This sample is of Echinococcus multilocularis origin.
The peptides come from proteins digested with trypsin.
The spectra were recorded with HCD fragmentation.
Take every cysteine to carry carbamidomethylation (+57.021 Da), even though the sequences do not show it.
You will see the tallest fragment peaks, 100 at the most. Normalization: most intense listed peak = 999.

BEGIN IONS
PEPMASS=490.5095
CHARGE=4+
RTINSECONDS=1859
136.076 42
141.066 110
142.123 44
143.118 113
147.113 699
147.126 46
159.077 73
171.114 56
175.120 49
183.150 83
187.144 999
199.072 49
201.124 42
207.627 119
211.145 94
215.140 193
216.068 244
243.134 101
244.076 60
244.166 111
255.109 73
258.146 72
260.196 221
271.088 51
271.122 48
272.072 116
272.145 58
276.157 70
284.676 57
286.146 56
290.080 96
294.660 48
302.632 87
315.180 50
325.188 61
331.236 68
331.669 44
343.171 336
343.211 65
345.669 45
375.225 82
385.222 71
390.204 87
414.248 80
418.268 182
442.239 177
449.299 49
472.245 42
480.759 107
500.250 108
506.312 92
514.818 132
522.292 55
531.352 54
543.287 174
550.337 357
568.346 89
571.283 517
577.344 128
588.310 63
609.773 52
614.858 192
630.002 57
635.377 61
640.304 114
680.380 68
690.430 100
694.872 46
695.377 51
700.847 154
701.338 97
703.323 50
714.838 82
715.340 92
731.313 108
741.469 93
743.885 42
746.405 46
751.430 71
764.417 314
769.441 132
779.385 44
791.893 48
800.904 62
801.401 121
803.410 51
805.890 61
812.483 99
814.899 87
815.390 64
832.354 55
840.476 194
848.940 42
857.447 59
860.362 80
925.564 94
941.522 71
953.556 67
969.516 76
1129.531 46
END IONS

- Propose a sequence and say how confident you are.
  AN(+0.98)RVECEAMRPLISAIK
Match probability: 98%
Other candidates: none found

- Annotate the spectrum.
  147.113: y1; 159.077: a2; 201.124: y4-NH3++; 260.196: y2; 286.146: b5++; 315.180: a3; 331.236: y3; 343.171: b3; 385.222: internal RVE; 414.248: a4; 418.268: y4; 442.239: b4; 449.299: y8++; 500.250: internal N(+0.98)RVE; 506.312: y9-NH3++; 514.818: y9++; 531.352: y5; 543.287: a5; 550.337: y10++; 571.283: b5; 609.773: b10++; 614.858: y11++; 630.002: y16+++; 694.872: y12++; 695.377: y12++ M+1; 703.323: a6; 714.838: b12++; 715.340: b12++ M+1; 731.313: b6; 805.890: b14-H2O++; 814.899: b14++; 860.362: b7

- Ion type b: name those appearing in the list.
  b3, b4, b5, b6, b7, b10, b12 and b14.

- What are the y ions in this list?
  y1, y2, y3, y4, y5, y8, y9, y10, y11, y12 and y16.

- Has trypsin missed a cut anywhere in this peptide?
  Total missed: 1 (after R3).

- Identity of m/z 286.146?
  mz=286.146; ion=b5++; description=the first 5 residues (ANRVE), charge 2+